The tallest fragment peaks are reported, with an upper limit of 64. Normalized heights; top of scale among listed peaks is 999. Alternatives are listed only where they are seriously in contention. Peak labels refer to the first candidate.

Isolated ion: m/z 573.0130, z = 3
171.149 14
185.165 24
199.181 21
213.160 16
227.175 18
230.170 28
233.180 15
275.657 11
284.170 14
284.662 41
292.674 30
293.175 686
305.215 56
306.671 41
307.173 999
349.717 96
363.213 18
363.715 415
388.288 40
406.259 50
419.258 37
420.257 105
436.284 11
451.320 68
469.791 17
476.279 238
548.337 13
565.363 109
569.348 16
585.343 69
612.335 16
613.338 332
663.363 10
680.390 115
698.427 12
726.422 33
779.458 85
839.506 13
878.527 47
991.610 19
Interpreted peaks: {"451.320": "y(1)+ +K(tmtpro)", "565.363": "y(2)+ +N", "680.390": "y(3)+ +D", "779.458": "y(4)+ +V", "878.527": "y(5)+ +V", "991.610": "y(6)+ +I", "419.258": "b(1)+ +(tmtpro)-N", "476.279": "b(2)+ +G", "613.338": "b(3)+ +H", "307.173": "b(3)++", "726.422": "b(4)+ +I", "363.715": "b(4)++", "839.506": "b(5)+ +I", "420.257": "b(5)++", "469.791": "b(6)++ +V", "548.337": "y(2)-NH3+", "663.363": "y(3)-NH3+", "585.343": "a(3)+", "698.427": "a(4)+", "185.165": "int IV-CO", "199.181": "int II-CO", "213.160": "int IV", "227.175": "int II", "305.215": "whole tag"}
Possible peptides:
  (tmtpro)-NGHIIVVDNK(tmtpro) - high, 99%
Modified residues: a TMTpro tag on the N-terminus and a TMTpro tag on K10
Formula: C64[13C]14H131N17[15N]4O21
Calculated monoisotopic mass: 1716.0179 Da
Mass error: -0.5 ppm
Share of listed intensity explained: 72%
Bonds covered: 9 of 9
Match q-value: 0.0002
Precursor neutral mass: 1716.017 Da

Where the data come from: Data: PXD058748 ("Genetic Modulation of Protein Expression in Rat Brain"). Taxonomy: Rattus norvegicus. Sample details: material: whole brain. The peptides result from digestion with trypsin. The measurements used Orbitrap Fusion as the mass spectrometer and HCD for fragmentation.